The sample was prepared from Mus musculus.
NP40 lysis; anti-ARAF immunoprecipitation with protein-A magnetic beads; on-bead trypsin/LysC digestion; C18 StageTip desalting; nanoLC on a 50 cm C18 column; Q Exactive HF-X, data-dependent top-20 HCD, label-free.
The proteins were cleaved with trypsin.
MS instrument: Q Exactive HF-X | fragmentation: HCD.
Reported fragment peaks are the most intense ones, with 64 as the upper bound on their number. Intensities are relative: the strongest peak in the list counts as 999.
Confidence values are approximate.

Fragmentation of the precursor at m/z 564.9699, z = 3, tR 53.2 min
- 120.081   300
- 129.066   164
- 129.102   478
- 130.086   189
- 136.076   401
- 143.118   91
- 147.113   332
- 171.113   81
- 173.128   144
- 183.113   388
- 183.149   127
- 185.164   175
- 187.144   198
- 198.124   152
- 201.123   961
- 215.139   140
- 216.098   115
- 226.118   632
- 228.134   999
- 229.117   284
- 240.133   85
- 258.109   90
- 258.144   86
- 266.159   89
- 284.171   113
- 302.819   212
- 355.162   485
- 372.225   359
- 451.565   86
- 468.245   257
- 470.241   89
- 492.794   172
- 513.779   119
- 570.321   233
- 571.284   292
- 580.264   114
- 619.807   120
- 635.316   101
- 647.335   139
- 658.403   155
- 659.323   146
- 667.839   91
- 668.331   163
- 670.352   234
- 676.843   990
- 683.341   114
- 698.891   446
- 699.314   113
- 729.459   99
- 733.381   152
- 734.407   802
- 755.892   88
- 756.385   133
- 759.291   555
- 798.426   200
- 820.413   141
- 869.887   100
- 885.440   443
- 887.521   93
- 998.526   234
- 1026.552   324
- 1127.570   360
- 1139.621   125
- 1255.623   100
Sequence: GAVLPQEISQVTEGHK
How sure: 99%
Alternatives: nothing close
Modified residues: none | Molecular formula: C73H121N21O25 | Calculated monoisotopic mass: 1691.8842 Da | Precursor mass error: +2.1 ppm | Share of listed intensity explained: 40% | Protein's organism: Mus musculus | Order not fixed by the main ion series: G1-A2, S9-Q10, E13-G14
Explained peaks: b3 228.134; y12++ 676.843; internal PQE 355.162; y1-H2O 129.102; y8 885.440; y10 1127.570; y1 147.113; y5 571.284; internal LPQE 468.245; y9 998.526; y6 670.352; y1-NH3 130.086; b2 129.066; y12-NH3++ 668.331; y13++ 733.381; y11-NH3++ 619.807; y2 284.171; y11 1255.623; y12-H2O++ 667.839; y2-H2O 266.159; y4 470.241